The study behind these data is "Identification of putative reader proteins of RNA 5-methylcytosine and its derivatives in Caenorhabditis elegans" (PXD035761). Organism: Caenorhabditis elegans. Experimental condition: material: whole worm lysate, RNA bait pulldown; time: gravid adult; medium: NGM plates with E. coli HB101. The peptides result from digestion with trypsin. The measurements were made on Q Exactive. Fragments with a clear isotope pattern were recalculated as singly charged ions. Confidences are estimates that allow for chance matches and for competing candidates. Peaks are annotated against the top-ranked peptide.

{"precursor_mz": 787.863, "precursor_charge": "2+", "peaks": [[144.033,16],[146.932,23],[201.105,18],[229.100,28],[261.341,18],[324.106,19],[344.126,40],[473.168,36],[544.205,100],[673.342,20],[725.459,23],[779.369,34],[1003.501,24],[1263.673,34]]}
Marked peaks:
  544.205 b5
  344.126 b3
  473.168 b4
  229.100 b2
  673.342 y7
  201.105 a2
Top hit: (+26)-MADEAVC(cam)VGEAPTAK 0.40
Observed mass: 1573.711 Da